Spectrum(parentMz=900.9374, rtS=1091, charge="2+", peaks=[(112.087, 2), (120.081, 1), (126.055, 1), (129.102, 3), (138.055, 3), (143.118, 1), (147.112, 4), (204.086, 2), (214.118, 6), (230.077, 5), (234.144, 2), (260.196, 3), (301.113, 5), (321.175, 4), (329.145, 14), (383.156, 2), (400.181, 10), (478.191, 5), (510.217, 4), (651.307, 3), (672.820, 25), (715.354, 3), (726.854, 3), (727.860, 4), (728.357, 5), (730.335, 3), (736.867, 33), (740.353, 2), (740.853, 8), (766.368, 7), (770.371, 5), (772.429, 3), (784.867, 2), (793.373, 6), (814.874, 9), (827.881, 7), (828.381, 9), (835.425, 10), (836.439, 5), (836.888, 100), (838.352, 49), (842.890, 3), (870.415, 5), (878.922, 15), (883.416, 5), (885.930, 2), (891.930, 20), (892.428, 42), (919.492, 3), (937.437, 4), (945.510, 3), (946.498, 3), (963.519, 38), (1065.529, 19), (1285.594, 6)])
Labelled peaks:
y1 147.11
y2 234.14
y3 321.18
y9 963.52
y14++ 736.87
b2 214.12
b3 329.15
b4 400.18
b8 838.35
b14++ 740.85
b16++ 827.88
y1-H2O 129.10
y9-H2O 945.51
y9-NH3 946.50
y12-NH3 1285.59
y14-H2O++ 727.86
y14-NH3++ 728.36
y16-NH3++ 842.89
b4-NH3 383.16
prec-H2O++ 891.93
prec-NH3++ 892.43
int ND 230.08
int NDA 301.11
Imm-R-NH3 112.09
b16++ isotope 828.38
Candidate: VNDAVTTDGVQTTRSSK with a sodium ion in place of a proton (+21.982 Da); the site is not settled, 40%
Precursor neutral mass: 1799.860 Da

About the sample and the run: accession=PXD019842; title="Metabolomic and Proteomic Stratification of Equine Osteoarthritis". organism=Equus caballus. The sample: material: synovial fluid; extract: ProteoMiner depleted. The peptides come from proteins digested with trypsin. Measured on Q Exactive.